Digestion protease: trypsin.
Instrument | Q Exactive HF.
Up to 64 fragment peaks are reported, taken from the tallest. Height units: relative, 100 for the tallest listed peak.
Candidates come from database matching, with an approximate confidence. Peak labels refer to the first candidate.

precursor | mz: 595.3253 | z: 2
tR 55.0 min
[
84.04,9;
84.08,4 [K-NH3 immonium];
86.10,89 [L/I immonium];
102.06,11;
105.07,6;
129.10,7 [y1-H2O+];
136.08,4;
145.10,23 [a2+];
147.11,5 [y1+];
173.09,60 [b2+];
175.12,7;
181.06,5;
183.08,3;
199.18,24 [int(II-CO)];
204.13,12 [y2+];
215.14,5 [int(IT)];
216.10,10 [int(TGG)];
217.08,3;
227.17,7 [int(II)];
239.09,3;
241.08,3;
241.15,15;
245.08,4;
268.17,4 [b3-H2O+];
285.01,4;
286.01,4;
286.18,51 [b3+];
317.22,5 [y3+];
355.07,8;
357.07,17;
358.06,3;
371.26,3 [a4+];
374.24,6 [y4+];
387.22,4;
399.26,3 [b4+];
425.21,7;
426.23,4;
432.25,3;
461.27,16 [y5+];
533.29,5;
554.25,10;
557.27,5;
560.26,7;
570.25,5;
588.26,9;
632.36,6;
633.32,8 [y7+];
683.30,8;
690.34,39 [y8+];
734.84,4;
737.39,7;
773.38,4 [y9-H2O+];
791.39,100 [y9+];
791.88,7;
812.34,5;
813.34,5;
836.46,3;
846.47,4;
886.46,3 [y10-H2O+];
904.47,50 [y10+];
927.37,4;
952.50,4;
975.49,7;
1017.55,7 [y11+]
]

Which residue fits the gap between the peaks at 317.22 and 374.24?
Observed 57.02, residue mass 57.02, matched to glycine (G).

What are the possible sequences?
TAIITGGDSGIGK
Estimated confidence: confident
Close rivals: none

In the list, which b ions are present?
b2, b3 and b4.

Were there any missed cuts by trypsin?
Zero missed sites.